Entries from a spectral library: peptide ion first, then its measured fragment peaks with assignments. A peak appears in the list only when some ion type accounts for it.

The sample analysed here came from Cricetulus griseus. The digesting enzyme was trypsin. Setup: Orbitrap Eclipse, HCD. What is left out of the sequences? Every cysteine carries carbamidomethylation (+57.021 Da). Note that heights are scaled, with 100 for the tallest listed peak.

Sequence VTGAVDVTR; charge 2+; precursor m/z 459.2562
129.1132	14	imm R
173.1283	63	a2
175.1186	18	y1
201.1225	31	b2
230.1504	14	a3
240.1350	27	b3-H2O
258.1429	22	b3
375.2400	10	y3
490.2690	23	y4
589.3283	23	y5
660.3667	20	y6
717.3857	100	y7
818.4380	22	y8
Chance of being right: 99%

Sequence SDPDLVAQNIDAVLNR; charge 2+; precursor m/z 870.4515
175.1190	9	y1
326.1700	28	PDL internal
402.2470	14	y3
415.1445	8	b4
425.2378	10	PDLV internal
528.2286	34	b5
548.3008	12	y10-H2O²⁺
572.3546	17	y5
627.2936	20	b6
687.3743	17	y6
698.3444	13	b7
769.4237	17	y14²⁺
914.5047	30	y8
1025.5403	8	y9-NH3
1042.5627	29	y9
1096.5583	8	y10-NH3
1113.5988	100	y10
1212.6642	49	y11
Chance of being right: 99%

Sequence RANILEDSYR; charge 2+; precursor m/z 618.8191
136.0756	26	imm Y
157.1079	8	y1-H2O
158.0916	10	y1-NH3
175.1190	43	y1
228.1345	4	NI internal
243.1347	4	LE internal
245.0755	4	ED internal
321.1527	6	y2-NH3
408.1871	5	y3-NH3
425.2142	67	y3
450.2322	4	b8²⁺
455.2726	4	b4
540.2364	14	y4
568.3575	9	b5
609.8177	21	precursor-H2O²⁺
610.3047	100	precursor-NH3²⁺
669.2770	4	y5
697.4015	14	b6
782.3599	7	y6
795.3996	8	b7-NH3
812.4244	69	b7
881.4529	6	b8-H2O
899.4550	20	b8
1009.4891	9	y8
1034.5205	9	a9
1062.5261	14	b9
1063.5140	7	y9-NH3
1080.5269	14	y9
Chance of being right: 99%

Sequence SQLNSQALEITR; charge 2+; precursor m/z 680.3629
175.1189	8	y1
198.0874	10	b2-H2O
199.0710	7	b2-NH3
216.0972	100	b2
276.1685	10	y2
329.1819	10	b3
389.2465	10	y3
518.2920	10	y4
631.3804	16	y5
702.4119	25	y6
830.4708	19	y7
917.4991	38	y8
1014.5228	10	y9-NH3
1031.5444	52	y9
1127.6115	7	y10-NH3
1144.6235	40	y10
Chance of being right: 99%